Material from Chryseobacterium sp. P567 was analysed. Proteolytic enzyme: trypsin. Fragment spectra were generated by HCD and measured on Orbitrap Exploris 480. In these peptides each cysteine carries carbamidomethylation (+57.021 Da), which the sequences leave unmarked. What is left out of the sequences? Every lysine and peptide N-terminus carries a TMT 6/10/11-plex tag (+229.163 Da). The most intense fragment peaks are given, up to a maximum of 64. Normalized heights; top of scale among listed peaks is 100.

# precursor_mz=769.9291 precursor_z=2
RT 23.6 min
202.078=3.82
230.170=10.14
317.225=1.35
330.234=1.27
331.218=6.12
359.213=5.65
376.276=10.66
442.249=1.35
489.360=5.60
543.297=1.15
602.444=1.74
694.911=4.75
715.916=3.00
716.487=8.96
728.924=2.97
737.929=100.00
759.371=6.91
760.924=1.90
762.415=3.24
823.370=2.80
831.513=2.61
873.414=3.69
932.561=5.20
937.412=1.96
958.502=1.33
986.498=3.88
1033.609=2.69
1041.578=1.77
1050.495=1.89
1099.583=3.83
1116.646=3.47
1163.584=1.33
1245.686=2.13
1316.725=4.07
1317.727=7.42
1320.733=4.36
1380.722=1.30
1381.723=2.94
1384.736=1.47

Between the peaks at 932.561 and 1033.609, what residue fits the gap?
They sit 101.048 apart, and that matches threonine (T) (residue mass 101.048).

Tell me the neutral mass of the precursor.
That works out to 1537.844 Da: (m/z − 1.00728) × 2.

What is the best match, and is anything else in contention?
EM(ox)TTDNIIK
Assignment confidence: firm

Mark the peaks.
y_1 at 376.276; y_2 at 489.360; y_3 at 602.444; y_4 at 716.487; y_5 at 831.513; y_6 at 932.561; y_7 at 1033.609; b_1 at 359.213; b_5 at 823.370; b_6 at 937.412; b_7 at 1050.495; b_8 at 1163.584; y_8-CH4SO at 1116.646; b_2-CH4SO at 442.249; b_3-CH4SO at 543.297; b_5-CH4SO at 759.371; b_6-CH4SO at 873.414; b_7-CH4SO at 986.498; b_8-CH4SO at 1099.583; a_1 at 331.218; precursor-CH4SO 2+ at 737.929; precursor-H2O 2+ at 760.924; tag ion at 230.170